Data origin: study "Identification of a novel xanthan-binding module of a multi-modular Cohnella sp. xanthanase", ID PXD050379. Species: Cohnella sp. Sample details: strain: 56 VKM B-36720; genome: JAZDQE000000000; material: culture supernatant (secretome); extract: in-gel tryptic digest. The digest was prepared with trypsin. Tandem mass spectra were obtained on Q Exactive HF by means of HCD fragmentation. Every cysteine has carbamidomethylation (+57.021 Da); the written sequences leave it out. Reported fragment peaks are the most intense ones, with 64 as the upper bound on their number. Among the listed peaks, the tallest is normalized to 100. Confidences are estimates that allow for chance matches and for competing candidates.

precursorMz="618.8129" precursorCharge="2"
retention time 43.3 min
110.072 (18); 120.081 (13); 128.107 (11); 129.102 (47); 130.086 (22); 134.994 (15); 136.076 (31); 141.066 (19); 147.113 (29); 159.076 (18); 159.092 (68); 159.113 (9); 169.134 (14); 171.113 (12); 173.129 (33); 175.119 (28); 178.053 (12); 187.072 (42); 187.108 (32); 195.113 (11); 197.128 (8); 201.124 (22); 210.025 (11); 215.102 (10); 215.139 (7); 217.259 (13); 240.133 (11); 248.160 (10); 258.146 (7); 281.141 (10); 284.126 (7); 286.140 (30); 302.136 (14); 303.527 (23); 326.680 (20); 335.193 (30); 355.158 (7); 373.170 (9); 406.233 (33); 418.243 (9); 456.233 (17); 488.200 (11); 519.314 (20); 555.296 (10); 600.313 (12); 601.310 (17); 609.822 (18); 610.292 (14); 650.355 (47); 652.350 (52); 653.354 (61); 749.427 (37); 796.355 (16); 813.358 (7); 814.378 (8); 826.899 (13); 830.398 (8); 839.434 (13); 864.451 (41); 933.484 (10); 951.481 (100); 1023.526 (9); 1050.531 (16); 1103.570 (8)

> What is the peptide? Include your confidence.
- ADVSDVMIASTK (prob. 0.99)

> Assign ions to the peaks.
- 129.102: y1-H2O
- 130.086: y1-NH3
- 147.113: y1
- 159.076: a2
- 187.072: b2
- 248.160: y2
- 258.146: a3
- 284.126: int. DVS-H2O
- 286.140: b3
- 302.136: int. DVS
- 335.193: y3
- 355.158: b4-H2O
- 373.170: b4
- 406.233: y4
- 488.200: b5
- 519.314: y5
- 610.292: precursor-NH3++
- 650.355: y6
- 749.427: y7
- 864.451: y8
- 951.481: y9

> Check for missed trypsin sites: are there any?
No missed cleavages.

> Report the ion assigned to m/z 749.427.
The ion y7 gives the peak at m/z 749.427; it corresponds to the last 7 residues (VMIASTK), charge 1+.